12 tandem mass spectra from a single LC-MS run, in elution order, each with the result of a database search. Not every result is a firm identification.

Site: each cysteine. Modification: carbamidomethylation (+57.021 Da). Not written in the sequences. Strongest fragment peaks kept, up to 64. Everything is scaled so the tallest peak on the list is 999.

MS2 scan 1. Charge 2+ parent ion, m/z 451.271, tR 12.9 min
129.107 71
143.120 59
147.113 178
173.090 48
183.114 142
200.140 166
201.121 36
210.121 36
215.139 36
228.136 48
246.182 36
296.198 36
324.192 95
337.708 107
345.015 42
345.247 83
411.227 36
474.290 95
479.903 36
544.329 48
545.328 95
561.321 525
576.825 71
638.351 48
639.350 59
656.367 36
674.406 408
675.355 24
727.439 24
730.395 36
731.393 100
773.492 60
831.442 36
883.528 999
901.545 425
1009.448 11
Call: QVLSEVVK
Confidence: almost certain
Alternative assignments: -
Monoisotopic mass: 900.5280 Da
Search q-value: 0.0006
Measured neutral mass: 900.527 Da
Fragment assignments: 147.113 y(1), 200.140 a(2), 210.121 b(2)-18, 228.136 b(2), 246.182 y(2), 324.192 b(3)-17, 337.708 y(6)^2, 345.247 y(3), 411.227 b(4)-17, 474.290 y(4), 561.321 y(5), 638.351 b(6)-18, 656.367 b(6), 674.406 y(6), 773.492 y(7)

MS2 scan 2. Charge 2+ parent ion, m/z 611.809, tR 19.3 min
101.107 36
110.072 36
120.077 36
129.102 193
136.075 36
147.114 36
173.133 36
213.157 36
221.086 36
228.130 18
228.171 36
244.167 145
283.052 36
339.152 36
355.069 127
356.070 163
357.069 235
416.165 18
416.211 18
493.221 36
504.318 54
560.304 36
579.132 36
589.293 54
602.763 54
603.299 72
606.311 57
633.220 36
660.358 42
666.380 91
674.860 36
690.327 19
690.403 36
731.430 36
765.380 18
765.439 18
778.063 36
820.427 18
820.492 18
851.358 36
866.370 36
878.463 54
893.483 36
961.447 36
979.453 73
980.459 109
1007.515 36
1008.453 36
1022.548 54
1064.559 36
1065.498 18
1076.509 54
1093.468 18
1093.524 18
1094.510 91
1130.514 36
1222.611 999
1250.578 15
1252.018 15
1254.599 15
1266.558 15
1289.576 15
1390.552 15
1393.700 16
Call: KSEGMADFLPK
Confidence: almost certain
Alternative assignments: -
Monoisotopic mass: 1221.6064 Da
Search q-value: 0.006
Measured neutral mass: 1221.603 Da
Fragment assignments: 101.107 a(1), 129.102 y(1)-18, 147.114 y(1), 244.167 y(2), 504.318 y(4), 603.299 precursor-17^2, 866.370 b(8), 961.447 b(9)-18, 979.453 b(9), 1076.509 b(10), 1094.510 y(10), 1222.611 precursor

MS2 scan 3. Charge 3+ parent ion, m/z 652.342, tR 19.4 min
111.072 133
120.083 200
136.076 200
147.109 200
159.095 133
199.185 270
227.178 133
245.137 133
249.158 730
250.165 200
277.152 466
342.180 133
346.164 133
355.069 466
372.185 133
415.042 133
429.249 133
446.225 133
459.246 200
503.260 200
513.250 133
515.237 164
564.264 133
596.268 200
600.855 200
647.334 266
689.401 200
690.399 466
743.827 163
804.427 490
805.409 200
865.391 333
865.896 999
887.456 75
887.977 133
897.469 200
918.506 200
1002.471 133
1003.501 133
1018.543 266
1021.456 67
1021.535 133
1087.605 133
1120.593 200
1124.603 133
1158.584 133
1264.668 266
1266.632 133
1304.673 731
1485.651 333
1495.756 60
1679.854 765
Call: YLTDKASGTTLDWDKIK
Confidence: highly likely
Alternative assignments: -
Monoisotopic mass: 1954.0048 Da
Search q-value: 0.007
Measured neutral mass: 1954.004 Da
Fragment assignments: 136.076 immonium Y, 249.158 a(2), 277.152 b(2), 689.401 y(5), 804.427 y(6), 887.456 y(16)-18^2, 887.977 y(16)-17^2, 1018.543 y(8), 1266.632 b(12)

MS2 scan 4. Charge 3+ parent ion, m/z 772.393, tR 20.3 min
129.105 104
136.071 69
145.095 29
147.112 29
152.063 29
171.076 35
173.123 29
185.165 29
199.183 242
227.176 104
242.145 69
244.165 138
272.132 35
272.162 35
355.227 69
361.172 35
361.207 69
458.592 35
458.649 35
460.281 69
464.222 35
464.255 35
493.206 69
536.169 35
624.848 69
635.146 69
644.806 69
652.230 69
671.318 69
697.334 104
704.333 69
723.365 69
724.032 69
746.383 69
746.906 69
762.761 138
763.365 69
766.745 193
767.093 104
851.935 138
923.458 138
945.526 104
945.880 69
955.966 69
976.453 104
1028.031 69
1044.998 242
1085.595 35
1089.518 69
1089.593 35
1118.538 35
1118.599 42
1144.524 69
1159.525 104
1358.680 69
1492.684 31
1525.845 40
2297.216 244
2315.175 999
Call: LLEEQSEKYYSKIDELEAK
Confidence: highly likely
Alternative assignments: -
Monoisotopic mass: 2314.1580 Da
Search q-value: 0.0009
Measured neutral mass: 2314.157 Da
Fragment assignments: 147.112 y(1), 199.183 a(2), 227.176 b(2), 460.281 y(4), 464.255 y(8)-18^2, 704.333 y(6), 851.935 y(14)^2, 945.526 y(8), 1044.998 y(17)^2, 1358.680 y(11), 2315.175 precursor

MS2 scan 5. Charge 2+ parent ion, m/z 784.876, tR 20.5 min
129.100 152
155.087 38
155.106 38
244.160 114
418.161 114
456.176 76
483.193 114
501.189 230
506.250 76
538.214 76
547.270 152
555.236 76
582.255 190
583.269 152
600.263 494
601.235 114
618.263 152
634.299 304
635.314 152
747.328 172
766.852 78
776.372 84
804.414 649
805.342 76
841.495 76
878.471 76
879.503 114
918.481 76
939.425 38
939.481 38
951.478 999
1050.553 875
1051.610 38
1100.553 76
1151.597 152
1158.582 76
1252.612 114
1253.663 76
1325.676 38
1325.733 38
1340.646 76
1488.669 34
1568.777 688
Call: DSNTTVFGISSDTPK
Confidence: highly likely
Alternative assignments: -
Monoisotopic mass: 1567.7366 Da
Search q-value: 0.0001
Measured neutral mass: 1567.737 Da
Fragment assignments: 418.161 b(4), 501.189 b(5)-18, 547.270 y(5), 600.263 b(6)-18, 601.235 b(6)-17, 618.263 b(6), 634.299 y(6), 747.328 b(7)-18, 776.372 precursor-17^2, 804.414 y(8), 805.342 b(8)-17, 951.478 y(9), 1050.553 y(10), 1151.597 y(11)

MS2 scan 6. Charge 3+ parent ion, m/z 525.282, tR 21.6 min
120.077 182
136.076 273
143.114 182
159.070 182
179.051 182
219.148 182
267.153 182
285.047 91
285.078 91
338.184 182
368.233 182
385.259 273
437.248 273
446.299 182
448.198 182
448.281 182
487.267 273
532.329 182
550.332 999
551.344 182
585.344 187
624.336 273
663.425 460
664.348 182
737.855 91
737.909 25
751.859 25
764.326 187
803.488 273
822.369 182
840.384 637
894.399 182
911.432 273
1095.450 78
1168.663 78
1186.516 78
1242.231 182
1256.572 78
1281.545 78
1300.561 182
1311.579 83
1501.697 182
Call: HSIVLIASENFTSR
Confidence: highly likely
Alternative assignments: -
Monoisotopic mass: 1572.8260 Da
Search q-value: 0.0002
Measured neutral mass: 1572.824 Da
Fragment assignments: 338.184 b(3), 437.248 b(4), 532.329 b(5)-18, 550.332 b(5), 663.425 b(6), 803.488 b(8)-18, 822.369 y(7)-18, 840.384 y(7), 894.399 y(8)-17, 911.432 y(8)

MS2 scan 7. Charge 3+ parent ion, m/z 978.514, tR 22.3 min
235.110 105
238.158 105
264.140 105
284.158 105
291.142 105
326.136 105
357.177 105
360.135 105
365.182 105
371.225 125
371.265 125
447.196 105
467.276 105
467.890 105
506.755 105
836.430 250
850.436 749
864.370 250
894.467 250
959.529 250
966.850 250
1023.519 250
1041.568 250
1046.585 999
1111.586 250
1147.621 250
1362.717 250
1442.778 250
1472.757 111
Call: [Gln->pyro-Glu]-QKKPIHAEPPSFVEQSTSAEVLETGIK
Confidence: highly likely
Alternative assignments: -
Monoisotopic mass: 2932.5182 Da
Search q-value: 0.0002
Measured neutral mass: 2932.520 Da
Fragment assignments: 235.110 int. SF, 357.177 int. VEQ, 371.225 y(7)-18^2, 850.436 b(15)^2, 959.529 y(9), 1023.519 b(19)^2, 1046.585 y(10), 1147.621 y(11), 1362.717 y(13), 1442.778 b(13)

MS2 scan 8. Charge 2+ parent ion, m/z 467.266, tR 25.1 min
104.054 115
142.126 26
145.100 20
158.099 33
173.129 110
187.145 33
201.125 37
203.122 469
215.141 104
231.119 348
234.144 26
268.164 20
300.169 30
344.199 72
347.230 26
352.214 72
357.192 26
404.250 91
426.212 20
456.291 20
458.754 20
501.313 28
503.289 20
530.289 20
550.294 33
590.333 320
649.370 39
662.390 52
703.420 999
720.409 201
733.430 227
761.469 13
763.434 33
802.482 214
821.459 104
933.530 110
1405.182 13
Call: MVIWGLSK
Confidence: almost certain
Alternative assignments: -
Monoisotopic mass: 932.5154 Da
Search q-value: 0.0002
Measured neutral mass: 932.517 Da
Fragment assignments: 104.054 immonium M, 173.129 int. LS-28, 201.125 int. LS, 203.122 a(2), 231.119 b(2), 234.144 y(2), 344.199 b(3), 347.230 y(3), 352.214 y(6)^2, 357.192 int. IWG, 404.250 y(4), 458.754 precursor-17^2, 530.289 b(4), 590.333 y(5), 703.420 y(6), 802.482 y(7), 933.530 precursor

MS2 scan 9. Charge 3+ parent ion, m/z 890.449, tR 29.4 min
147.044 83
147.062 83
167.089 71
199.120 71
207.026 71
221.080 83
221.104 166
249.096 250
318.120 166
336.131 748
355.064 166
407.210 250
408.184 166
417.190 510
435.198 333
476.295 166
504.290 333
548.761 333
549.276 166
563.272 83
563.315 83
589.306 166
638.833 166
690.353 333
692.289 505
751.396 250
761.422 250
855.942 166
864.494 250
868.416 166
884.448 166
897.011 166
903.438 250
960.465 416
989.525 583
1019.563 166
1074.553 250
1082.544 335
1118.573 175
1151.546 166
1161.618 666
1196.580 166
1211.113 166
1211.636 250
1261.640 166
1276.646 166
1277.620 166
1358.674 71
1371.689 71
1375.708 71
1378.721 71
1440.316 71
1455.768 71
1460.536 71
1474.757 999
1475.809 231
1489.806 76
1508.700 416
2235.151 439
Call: [Gln->pyro-Glu]-QHSVAGEPGIHVPTDPEALAAFSTVR
Confidence: highly likely
Alternative assignments: -
Monoisotopic mass: 2668.3245 Da
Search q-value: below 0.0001
Measured neutral mass: 2668.325 Da
Fragment assignments: 221.104 a(2), 249.096 b(2), 318.120 b(3)-18, 336.131 b(3), 417.190 b(4)-18, 435.198 b(4), 504.290 int. PGIHV, 548.761 b(11)^2, 638.833 y(12)^2, 692.289 b(7), 751.396 y(7), 855.942 y(16)^2, 864.494 y(8), 884.448 precursor-18^3, 903.438 b(18)^2, 989.525 y(19)^2, 1082.544 y(21)^2, 1161.618 y(11), 1211.113 y(24)^2, 1276.646 y(12), 1474.757 y(14), 1508.700 b(15), 2235.151 y(22)

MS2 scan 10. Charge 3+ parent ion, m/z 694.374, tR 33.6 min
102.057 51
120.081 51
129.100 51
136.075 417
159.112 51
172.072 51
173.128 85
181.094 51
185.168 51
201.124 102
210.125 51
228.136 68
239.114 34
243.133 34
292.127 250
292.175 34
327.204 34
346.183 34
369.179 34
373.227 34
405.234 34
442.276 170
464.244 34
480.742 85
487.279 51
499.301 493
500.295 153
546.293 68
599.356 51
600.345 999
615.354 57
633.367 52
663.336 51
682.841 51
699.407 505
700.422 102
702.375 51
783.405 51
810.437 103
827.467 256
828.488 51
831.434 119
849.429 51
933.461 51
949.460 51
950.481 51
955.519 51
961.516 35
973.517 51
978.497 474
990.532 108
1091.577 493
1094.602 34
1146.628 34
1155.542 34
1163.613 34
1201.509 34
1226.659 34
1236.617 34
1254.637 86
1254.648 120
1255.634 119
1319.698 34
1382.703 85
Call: FPGVVVYSEIYQVTGPVAR
Confidence: almost certain
Alternative assignments: -
Monoisotopic mass: 2080.0993 Da
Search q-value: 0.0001
Measured neutral mass: 2080.100 Da
Fragment assignments: 120.081 immonium F, 136.075 immonium Y, 173.128 int. VT-28, 201.124 int. VT, 228.136 int. QV, 243.133 int. EI, 292.127 int. YQ, 405.234 y(8)-18^2, 442.276 y(4), 499.301 y(5), 500.295 b(5), 599.356 b(6), 600.345 y(6), 615.354 int. PGVVVY, 699.407 y(7), 810.437 y(8)-17, 827.467 y(8), 831.434 b(8)-18, 973.517 y(9)-17, 978.497 b(9), 990.532 y(9), 1091.577 b(10), 1236.617 b(11)-18, 1254.637 b(11), 1255.634 b(11) isotope, 1319.698 y(12), 1382.703 b(12)

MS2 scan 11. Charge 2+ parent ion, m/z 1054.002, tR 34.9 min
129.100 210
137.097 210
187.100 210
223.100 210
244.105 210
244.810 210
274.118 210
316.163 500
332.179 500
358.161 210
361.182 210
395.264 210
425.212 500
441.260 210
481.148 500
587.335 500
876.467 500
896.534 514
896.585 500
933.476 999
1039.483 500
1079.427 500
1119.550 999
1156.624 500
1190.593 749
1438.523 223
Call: SKYDFFEAWGPVFASEAR
Confidence: about even
Alternative assignments: -
Measured neutral mass: 2105.989 Da
Fragment assignments: 361.182 b(3)-18, 876.467 y(8), 933.476 y(9), 1119.550 y(10), 1190.593 y(11)

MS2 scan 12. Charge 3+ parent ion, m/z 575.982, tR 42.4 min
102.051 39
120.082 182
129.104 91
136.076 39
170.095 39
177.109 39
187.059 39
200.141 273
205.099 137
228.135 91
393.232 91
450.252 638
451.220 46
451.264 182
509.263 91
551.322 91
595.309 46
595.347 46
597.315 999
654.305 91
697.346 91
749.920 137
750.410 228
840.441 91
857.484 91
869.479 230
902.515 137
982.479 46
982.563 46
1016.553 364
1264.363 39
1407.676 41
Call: NLIKEGVDFLFGFAR
Confidence: highly likely
Alternative assignments: -
Monoisotopic mass: 1724.9250 Da
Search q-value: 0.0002
Measured neutral mass: 1724.924 Da
Fragment assignments: 120.082 immonium F, 200.141 a(2), 205.099 int. FG, 228.135 b(2), 393.232 y(3), 450.252 y(4), 597.315 y(5), 749.920 y(13)^2, 840.441 y(7)-17, 857.484 y(7), 869.479 b(8), 1016.553 b(9)

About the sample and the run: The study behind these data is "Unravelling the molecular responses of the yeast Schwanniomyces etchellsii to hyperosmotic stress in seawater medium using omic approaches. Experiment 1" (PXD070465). Conditions of this sample: organism: Schwanniomyces etchellsii; strain: CECT 11406; material: yeast cells. Digestion protease: trypsin. Measurements were performed with TripleTOF 6600+ as the instrument.